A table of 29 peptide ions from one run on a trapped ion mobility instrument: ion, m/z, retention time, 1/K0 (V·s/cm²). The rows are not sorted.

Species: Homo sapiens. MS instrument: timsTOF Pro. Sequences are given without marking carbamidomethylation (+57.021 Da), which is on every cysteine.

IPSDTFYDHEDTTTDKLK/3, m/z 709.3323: 41.6 min, 1/K0 0.933
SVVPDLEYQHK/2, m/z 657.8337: 40.0 min, 1/K0 0.956
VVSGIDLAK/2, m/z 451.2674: 38.6 min, 1/K0 0.801
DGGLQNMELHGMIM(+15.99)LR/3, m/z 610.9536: 68.7 min, 1/K0 0.853
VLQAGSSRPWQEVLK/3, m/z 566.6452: 52.0 min, 1/K0 0.862
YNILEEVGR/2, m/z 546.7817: 56.8 min, 1/K0 0.872
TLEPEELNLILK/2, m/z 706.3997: 79.3 min, 1/K0 0.978
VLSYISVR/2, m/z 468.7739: 46.1 min, 1/K0 0.829
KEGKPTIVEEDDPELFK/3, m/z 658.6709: 46.5 min, 1/K0 0.920
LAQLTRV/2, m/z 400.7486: 36.0 min, 1/K0 0.770
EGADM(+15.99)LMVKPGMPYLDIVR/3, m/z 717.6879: 78.4 min, 1/K0 0.902
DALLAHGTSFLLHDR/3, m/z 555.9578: 60.5 min, 1/K0 0.881
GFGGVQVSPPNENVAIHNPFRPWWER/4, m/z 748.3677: 79.0 min, 1/K0 0.982
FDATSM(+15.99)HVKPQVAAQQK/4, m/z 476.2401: 26.8 min, 1/K0 0.844
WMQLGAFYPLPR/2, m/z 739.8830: 87.4 min, 1/K0 1.019
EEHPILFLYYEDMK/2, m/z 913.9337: 78.2 min, 1/K0 1.151
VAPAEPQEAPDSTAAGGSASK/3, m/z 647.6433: 30.1 min, 1/K0 0.930
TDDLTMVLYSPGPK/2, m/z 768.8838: 68.6 min, 1/K0 1.031
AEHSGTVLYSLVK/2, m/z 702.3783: 46.8 min, 1/K0 1.000
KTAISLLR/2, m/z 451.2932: 32.8 min, 1/K0 0.821
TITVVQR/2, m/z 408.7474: 24.9 min, 1/K0 0.760
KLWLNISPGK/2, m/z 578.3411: 50.5 min, 1/K0 0.895
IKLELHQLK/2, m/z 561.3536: 35.5 min, 1/K0 0.901
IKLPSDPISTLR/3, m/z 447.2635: 58.2 min, 1/K0 0.803
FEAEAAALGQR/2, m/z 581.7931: 39.4 min, 1/K0 0.880
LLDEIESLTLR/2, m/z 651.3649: 78.3 min, 1/K0 0.968
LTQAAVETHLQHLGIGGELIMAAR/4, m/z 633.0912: 72.5 min, 1/K0 0.925
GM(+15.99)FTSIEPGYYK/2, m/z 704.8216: 50.3 min, 1/K0 0.970
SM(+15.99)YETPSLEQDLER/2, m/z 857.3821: 53.4 min, 1/K0 1.066